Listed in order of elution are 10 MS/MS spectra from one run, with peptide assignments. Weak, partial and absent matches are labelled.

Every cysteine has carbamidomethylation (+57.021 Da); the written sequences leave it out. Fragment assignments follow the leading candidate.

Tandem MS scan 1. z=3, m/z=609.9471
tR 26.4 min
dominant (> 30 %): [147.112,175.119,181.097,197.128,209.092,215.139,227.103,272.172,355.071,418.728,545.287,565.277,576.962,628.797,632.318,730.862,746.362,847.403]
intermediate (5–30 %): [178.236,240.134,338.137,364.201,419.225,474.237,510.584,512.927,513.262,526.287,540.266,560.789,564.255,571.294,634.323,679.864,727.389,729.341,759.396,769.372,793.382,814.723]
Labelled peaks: 175.119 y1; 272.172 y2; 545.287 y4; 632.318 y5; 746.362 y6; 847.403 y7; 729.341 y6-NH3; 338.137 b5-H2O++; 769.372 b7-H3PO4
Match: KLM(ox)HS(ph)SSLTNSCIPR via the M+1 peak
P(correct): 0.40
Other contenders: KLM(ox)HSSS(ph)LTNSCIPR via the M+1 peak, probability 0.30; KLM(ox)HSS(ph)SLTNSCIPR via the M+1 peak, probability 0.25
Positional isomers that this scan does not fully resolve.

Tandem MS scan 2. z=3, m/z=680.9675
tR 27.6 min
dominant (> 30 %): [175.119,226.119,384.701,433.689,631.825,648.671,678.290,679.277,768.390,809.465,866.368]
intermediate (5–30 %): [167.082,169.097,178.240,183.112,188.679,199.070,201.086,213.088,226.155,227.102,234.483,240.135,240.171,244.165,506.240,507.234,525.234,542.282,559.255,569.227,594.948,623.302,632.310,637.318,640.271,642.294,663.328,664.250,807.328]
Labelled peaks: 244.165 y2; 569.227 y5; 640.271 y6; 866.368 y8; 433.689 y8++; 201.086 b2; 226.155 y2-H2O; 768.390 y8-H3PO4; 384.701 y8-H3PO4++; 240.135 int. APA
Match: AETSESSGSAPAVPEASAS(ph)PK via the M+1 peak
P(correct): 0.85
Other contenders: AETSESSGSAPAVPEAS(ph)ASPK via the M+1 peak, probability 0.05
Positional isomers that this scan does not fully resolve.
Theoretical neutral mass: 2038.8732 Da

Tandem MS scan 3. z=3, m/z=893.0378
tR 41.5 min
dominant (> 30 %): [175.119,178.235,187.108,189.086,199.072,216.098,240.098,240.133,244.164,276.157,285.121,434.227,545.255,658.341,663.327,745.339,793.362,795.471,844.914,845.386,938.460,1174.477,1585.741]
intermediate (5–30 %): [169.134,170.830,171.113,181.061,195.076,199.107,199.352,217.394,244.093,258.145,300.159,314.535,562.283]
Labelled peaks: 276.157 y2; 434.227 y4; 562.283 y5; 663.327 y6; 938.460 y8; 216.098 b2; 258.145 y2-H2O; 545.255 y5-NH3; 793.362 y7-NH3; 199.072 b2-NH3; 285.121 b3-H2O
Match: SQSEEQS(ph)EASSEHLEQFTQSAEK via the M+1 peak
P(correct): 0.25
Other contenders: SQSEEQSEASS(ph)EHLEQFTQSAEK via the M+1 peak, probability 0.20; SQSEEQSEAS(ph)SEHLEQFTQSAEK via the M+1 peak, probability 0.20; SQS(ph)EEQSEASSEHLEQFTQSAEK via the M+1 peak, probability 0.20
Positional isomers that this scan does not fully resolve.

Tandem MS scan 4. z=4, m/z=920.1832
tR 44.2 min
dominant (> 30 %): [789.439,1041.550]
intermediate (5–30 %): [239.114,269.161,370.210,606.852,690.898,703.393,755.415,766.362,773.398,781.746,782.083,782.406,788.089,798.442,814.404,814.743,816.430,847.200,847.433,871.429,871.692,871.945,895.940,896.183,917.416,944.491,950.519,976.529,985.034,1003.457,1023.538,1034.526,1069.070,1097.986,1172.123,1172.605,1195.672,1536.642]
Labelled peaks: 269.161 y2; 703.393 y6; 944.491 y9; 1041.550 y10; 370.210 b4; 606.852 b12++; 690.898 b14++; 1023.538 y10-H2O; 239.114 b3-H2O; 1195.672 b12-NH3; 789.439 b16-H3PO4++; 950.519 b19-H3PO4++
Match: AQGIRPRPPPAAPAQS(ph)PPQS(ph)PAHS(ph)PPGSPVHTHI
P(correct): 0.80

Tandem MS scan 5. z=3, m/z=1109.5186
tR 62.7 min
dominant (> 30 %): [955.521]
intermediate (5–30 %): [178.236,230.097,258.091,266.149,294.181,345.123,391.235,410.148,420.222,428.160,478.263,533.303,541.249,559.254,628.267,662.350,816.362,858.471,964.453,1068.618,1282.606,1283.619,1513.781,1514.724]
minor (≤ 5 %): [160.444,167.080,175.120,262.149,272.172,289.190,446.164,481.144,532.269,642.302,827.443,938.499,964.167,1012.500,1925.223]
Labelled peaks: 289.190 y3; 662.350 y7; 858.471 y9; 955.521 y10; 478.263 y10++; 1068.618 y11; 1513.781 y15; 938.499 y10-NH3; 628.267 b6-H2O; 230.097 int. PC-CO; 258.091 int. PC; 266.149 int. PPA; 294.181 int. PPV; 345.123 int. SPC; 559.254 int. PCSTL
Match: ISPCSTLTSSTAS(ph)PPASSPCSTLPPVSTNAAAK via the M+1 peak
P(correct): 0.15
Other contenders: ISPCSTLTSSTASPPASS(ph)PCSTLPPVSTNAAAK via the M+1 peak, probability 0.10; IS(ph)PCSTLTSSTASPPASSPCSTLPPVSTNAAAK via the M+1 peak, probability 0.10
Positional isomers that this scan does not fully resolve.

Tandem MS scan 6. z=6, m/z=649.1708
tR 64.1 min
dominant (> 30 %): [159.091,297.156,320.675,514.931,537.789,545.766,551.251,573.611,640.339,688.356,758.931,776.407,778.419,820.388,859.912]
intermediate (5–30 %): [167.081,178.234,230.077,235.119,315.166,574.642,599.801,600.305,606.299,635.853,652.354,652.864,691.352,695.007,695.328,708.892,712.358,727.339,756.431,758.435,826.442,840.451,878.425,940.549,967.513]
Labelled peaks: 640.339 y6; 320.675 y6++; 840.451 y8; 537.789 y10++; 635.853 y12++; 778.419 y15++; 230.077 b3
Match: GDGLVAPRPGS(ph)VAHPPHVIPNSPPSTPVPHSLPPSPSR via the M+2 peak
P(correct): 0.30
Other contenders: GDGLVAPRPGSVAHPPHVIPNS(ph)PPSTPVPHSLPPSPSR via the M+2 peak, probability 0.25
Positional isomers that this scan does not fully resolve.

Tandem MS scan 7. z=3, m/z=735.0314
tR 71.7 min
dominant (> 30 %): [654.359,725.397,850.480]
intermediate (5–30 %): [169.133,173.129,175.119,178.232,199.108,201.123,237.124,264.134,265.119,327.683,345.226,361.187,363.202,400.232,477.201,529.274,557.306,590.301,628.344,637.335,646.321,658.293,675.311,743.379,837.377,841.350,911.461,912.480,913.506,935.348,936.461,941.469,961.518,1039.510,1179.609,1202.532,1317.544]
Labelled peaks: 175.119 y1; 400.232 y4; 529.274 y5; 628.344 y6; 725.397 y7; 363.202 y7++; 911.461 y9; 936.461 b8
Match: S(ph)LLGRSLELN(deam)GAGEPVEGAPR
P(correct): 0.75
Other contenders: SLLGRS(ph)LELNGAGEPVEGAPR via the M+1 peak, probability 0.10; S(ph)LLGRSLELNGAGEPVEGAPR via the M+1 peak, probability 0.05

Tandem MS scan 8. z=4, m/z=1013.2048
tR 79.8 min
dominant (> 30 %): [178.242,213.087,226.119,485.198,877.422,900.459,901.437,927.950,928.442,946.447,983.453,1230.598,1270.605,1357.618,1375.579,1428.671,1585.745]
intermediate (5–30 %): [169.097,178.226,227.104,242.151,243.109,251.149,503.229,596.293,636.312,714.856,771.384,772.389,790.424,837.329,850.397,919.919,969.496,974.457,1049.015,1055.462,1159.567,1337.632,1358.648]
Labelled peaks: 900.459 y8; 1270.605 y12; 1428.671 y14; 771.384 y15++; 877.422 y17++; 927.950 y18++; 243.109 b2; 983.453 y19-NH3++
Match: NQEGLCDFPS(ph)PENSQGILQTPDIASPSADRPEGEGQK via the M+1 peak
P(correct): 0.35
Other contenders: NQEGLCDFPS(ph)PENSQGILQ(deam)TPDIASPSADRPEGEGQK, probability 0.10; NQEGLCDFPSPENS(ph)QGILQTPDIASPSADRPEGEGQK via the M+1 peak, probability 0.10

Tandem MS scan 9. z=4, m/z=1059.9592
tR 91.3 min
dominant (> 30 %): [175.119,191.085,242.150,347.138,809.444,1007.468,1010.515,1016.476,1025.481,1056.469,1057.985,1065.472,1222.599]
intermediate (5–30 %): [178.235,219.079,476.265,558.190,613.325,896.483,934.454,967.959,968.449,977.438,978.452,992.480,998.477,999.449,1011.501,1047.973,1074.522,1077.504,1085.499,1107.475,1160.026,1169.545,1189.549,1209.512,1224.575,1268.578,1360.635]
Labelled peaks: 175.119 y1; 476.265 y4; 613.325 y5; 809.444 y7; 896.483 y8; 1010.515 y9; 1222.599 y11; 1065.472 y19++; 219.079 b2; 347.138 b3; 967.959 y18-H3PO4++; 1016.476 y19-H3PO4++; 1056.469 y19-H2O++; 1107.475 y20-NH3++; 1209.512 y22-NH3++; 191.085 a2; 242.150 int. LQ
Match: SMQFDDS(ph)IGVLQANSQGFTPPGMDRSS(ph)PDNSPVHGMLR via the M+1 peak
P(correct): 0.45
Other contenders: SMQFDDSIGVLQANS(ph)QGFTPPGMDRSS(ph)PDNSPVHGMLR via the M+1 peak, probability 0.20; SMQFDDSIGVLQANSQGFT(ph)PPGMDRSS(ph)PDNSPVHGMLR via the M+1 peak, probability 0.10; SMQFDDS(ph)IGVLQANSQGFTPPGMDRS(ph)SPDNSPVHGMLR via the M+1 peak, probability 0.10
Positional isomers that this scan does not fully resolve.

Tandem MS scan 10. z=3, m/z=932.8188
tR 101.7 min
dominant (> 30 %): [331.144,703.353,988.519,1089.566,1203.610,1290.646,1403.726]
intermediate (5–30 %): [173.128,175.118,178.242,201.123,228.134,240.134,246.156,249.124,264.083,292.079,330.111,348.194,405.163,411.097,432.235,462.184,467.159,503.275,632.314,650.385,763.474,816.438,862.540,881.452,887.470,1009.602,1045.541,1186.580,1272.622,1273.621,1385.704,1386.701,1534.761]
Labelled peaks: 650.385 y6; 763.474 y7; 862.540 y8; 1009.602 y9; 201.123 b2; 348.194 b3; 173.128 a2
Match: SIFT(ph)PVSSKELDESSVFVLGAVLYK via the M+1 peak
P(correct): 0.40
Other contenders: SIFTPVSSKELDESS(ph)VFVLGAVLYK via the M+1 peak, probability 0.15; SIFTPVSSKELDES(ph)SVFVLGAVLYK via the M+1 peak, probability 0.10; SIFTPVS(ph)SKELDESSVFVLGAVLYK via the M+1 peak, probability 0.10
Positional isomers that this scan does not fully resolve.

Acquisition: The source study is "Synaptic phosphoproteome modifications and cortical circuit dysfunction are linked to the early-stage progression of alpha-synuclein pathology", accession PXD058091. In terms of species, the sample is from Mus musculus. Cortex homogenized in ammonium bicarbonate with inhibitors, acetone precipitated, reduced/alkylated (iodoethanol), barocycler trypsin digestion, C18 desalting, PolyMAC phosphopeptide enrichment; nanoLC C18 160-min gradient, Orbitrap Fusion Lumos DDA HCD. The sample: strain: C57; material: sensorimotor cortex homogenate; treatment: monomeric alpha-synuclein (control); time: 3 months post-injection; extract: phosphopeptide enrichment (PolyMAC). Protease used: trypsin. MS instrument: Orbitrap Fusion Lumos | fragmentation: HCD.